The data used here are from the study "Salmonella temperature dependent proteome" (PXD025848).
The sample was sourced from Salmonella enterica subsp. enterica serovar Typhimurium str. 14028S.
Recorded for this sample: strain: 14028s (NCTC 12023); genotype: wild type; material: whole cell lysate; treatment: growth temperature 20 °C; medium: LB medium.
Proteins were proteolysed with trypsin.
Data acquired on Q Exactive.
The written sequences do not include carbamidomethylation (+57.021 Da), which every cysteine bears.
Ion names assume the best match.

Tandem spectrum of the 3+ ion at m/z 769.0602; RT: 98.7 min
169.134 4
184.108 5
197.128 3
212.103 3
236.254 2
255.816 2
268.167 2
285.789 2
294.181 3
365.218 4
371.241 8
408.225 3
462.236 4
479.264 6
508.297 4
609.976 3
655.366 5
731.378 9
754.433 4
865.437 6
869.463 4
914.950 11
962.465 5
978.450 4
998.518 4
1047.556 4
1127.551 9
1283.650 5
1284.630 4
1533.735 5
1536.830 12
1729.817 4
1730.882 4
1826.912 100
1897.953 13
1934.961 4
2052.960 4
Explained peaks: 371.24 y3 +PVR, 508.30 y4 +H, 655.37 y5 +F, 754.43 y6 +V, 869.46 y7 +D, 998.52 y8 +E, 1127.55 y9 +E, 1283.65 y11 +GV, 1533.74 y13 +SY, 865.44 y15++ +PV, 1826.91 y16 +P, 1897.95 y17 +A, 1047.56 y19++ +PV, 212.10 b2 +NP, 408.23 b4 +PV, 479.26 b5 +A, 1934.96 b18, 462.24 b5-NH3, 184.11 a2, 169.13 PV-CO internal, 197.13 PV internal, 268.17 PVA internal, 294.18 PPV internal, 365.22 PPVA internal
Best hit: NPPVAPPVSYGVEEDVFHPVR, 99%
Explained intensity: 77% | Cleavages seen: 13 of 20 | Precursor neutral mass: 2304.159 Da | Termini: one end was not made by the enzyme